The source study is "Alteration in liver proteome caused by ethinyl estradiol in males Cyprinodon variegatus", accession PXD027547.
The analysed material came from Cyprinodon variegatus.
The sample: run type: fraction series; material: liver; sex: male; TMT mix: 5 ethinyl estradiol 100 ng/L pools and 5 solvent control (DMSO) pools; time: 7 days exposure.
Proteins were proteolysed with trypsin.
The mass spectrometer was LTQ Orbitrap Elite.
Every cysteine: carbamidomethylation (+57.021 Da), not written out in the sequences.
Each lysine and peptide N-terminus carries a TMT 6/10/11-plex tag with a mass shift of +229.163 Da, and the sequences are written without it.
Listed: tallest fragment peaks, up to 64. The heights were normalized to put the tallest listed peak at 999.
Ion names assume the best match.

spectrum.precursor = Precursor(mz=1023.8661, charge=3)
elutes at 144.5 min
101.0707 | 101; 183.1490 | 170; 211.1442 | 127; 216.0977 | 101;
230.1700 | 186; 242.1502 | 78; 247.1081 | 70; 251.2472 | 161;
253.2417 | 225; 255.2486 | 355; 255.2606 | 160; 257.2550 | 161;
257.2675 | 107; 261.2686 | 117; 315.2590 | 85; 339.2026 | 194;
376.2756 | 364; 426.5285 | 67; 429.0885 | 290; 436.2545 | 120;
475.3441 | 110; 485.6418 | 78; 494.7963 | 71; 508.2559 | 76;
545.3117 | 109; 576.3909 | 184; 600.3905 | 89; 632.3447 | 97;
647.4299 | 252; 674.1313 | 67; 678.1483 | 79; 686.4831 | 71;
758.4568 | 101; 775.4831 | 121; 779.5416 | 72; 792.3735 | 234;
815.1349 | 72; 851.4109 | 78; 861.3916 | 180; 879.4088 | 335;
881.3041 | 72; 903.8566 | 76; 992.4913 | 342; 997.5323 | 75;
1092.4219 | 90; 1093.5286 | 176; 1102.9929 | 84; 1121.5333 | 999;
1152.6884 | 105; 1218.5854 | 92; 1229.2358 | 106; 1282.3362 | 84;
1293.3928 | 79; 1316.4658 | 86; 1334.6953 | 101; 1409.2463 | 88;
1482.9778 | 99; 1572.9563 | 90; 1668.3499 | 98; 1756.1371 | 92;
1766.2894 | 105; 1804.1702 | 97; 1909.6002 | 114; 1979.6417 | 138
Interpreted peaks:
101.07  Q immonium
230.17  cleaved tag
339.20  internal PLQ
376.28  y1
475.34  y2
545.31  b3
576.39  y3
632.34  b4
647.43  y4
758.46  y5-NH3
775.48  y5
792.37  b5
851.41  a6
861.39  b6-H2O
879.41  b6
992.49  b7
1121.53  b8
1218.59  b9
Call: VESSCSLEPLQYLNTDQTQATVK (confidence 99%)
Modifications: only the fixed ones; Molecular formula: C126[13C]8H219N31[15N]2O46S; Calculated monoisotopic mass: 3068.5742 Da; Mass error: +0.7 ppm; Share of listed intensity explained: 44%; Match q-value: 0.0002; Order not shown by the fragments: V1-S3, L10-T18